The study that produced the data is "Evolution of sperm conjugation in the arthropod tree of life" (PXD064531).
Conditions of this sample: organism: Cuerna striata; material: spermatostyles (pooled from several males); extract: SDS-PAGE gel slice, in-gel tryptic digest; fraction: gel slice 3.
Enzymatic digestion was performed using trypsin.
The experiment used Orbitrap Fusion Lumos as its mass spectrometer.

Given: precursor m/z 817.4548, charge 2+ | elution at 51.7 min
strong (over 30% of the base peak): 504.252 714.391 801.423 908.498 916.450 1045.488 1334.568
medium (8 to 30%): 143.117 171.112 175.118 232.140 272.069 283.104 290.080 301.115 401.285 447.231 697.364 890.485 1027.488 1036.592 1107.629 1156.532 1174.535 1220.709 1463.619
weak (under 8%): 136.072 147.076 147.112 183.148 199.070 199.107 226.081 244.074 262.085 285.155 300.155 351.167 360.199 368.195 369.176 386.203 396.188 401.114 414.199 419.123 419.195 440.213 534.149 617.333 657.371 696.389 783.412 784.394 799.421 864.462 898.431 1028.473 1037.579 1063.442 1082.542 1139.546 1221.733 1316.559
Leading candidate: ENGLLAKPTHGDIIR
Estimated confidence: almost certain, 99%
Lower-ranked matches: none in contention
Modified residues: none; Theoretical neutral mass: 1632.8948 Da; Explained intensity: 24%; Precursor neutral mass: 1632.895 Da; Order not shown by the fragments: E1-G3, P8-D12
Explained peaks: y8 = 908.498, y10 = 1107.629, y11 = 1220.709, y1 = 175.118, y9 = 1036.592, b3 = 301.115, b3-H2O = 283.104, y8-H2O = 890.485, y3 = 401.285, a4 = 386.203, b4-H2O = 396.188, b4 = 414.199, b2-H2O = 226.081, internal-NGL = 285.155
Likely co-fragmented peptide: GLEC(+57.02)EEDSPIGSQGR/2 at m/z 817.36, with b2 = 171.112, y2 = 232.140, b3 = 300.155, y3 = 360.199, y4 = 447.231, y5 = 504.252, y6 = 617.333, y7 = 714.391, y8 = 801.423, y9 = 916.450, y10 = 1045.488, y11 = 1174.535, y12 = 1334.568